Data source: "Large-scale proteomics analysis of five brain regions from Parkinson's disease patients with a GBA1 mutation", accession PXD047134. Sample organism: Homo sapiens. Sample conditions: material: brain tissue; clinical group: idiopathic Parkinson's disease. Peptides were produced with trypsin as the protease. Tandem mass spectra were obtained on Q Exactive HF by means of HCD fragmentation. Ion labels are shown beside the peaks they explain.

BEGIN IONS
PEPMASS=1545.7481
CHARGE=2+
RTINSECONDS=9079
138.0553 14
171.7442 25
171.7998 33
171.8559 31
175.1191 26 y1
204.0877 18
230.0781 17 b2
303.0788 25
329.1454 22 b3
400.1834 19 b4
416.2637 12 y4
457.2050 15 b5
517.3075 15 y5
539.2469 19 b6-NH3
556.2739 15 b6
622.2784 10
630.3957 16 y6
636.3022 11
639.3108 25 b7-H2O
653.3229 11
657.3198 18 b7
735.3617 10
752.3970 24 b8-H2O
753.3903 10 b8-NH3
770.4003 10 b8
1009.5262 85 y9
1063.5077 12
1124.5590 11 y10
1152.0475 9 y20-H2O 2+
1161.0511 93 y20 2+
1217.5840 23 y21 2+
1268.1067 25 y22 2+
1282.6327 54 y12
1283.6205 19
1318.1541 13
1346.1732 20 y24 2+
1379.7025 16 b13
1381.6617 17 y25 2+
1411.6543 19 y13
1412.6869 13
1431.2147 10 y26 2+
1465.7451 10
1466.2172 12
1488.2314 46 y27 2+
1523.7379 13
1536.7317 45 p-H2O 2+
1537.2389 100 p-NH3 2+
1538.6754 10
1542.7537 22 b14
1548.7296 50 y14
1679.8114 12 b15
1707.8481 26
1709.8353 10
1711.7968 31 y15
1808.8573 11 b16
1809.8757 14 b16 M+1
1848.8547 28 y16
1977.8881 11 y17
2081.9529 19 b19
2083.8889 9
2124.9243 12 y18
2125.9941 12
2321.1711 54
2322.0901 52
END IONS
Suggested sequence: DNVAGVTLPVFEHYHEGTDSYELTGLAR
ID confidence: 0.99
Error: +2.8 ppm; Cleavages seen: 21 of 27; From protein: V-type proton ATPase subunit D (ATP6V1D, Q9Y5K8); Protein's organism: Homo sapiens; Order not shown by the fragments: P9-V10, G17-T18, S20-E22, G25-A27